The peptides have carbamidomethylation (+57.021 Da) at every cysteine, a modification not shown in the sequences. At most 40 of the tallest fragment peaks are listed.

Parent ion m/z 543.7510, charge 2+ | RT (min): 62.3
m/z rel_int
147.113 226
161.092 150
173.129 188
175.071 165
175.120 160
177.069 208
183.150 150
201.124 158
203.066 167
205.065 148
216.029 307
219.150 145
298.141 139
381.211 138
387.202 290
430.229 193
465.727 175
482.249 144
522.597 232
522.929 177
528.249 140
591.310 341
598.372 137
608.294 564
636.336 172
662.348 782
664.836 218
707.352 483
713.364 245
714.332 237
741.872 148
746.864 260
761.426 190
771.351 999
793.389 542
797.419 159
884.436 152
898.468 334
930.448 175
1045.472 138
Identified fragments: 147.113 -> y1 | 381.211 -> y3 | 528.249 -> y4 | 714.332 -> y5 | 771.351 -> y6 | 884.436 -> y7 | 203.066 -> b2 | 707.352 -> y6-CH4SO | 298.141 -> b3-H2O | 175.071 -> a2
Leading candidate: DSIGWM(ox)FSK
Posterior probability: 0.99
Molecular formula: C49H71N11O15S
Monoisotopic mass: 1085.4852 Da
Share of listed intensity explained: 28%
Bond coverage: 6 of 8
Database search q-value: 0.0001
Protein match: Testican-2 (SPOCK2, A0AAA9TT86)
Species: Bos taurus
Residues whose order the peaks leave open: D1-S2, F7-S8
Probable second peptide in the scan: M(ox)GPLGLDHMASSIER, charge 3, m/z 543.93; its peaks: 175.120 -> y1 | 205.065 -> b2 | 591.310 -> y5 | 662.348 -> y6 | 793.389 -> y7 | 930.448 -> y8 | 1045.472 -> y9

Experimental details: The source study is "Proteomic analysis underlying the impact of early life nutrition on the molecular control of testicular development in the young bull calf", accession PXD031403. The specimen is from Bos taurus. The sample: material: testes parenchyma. Enzyme used for proteolysis: trypsin. Instrument = Q Exactive; fragmentation = HCD.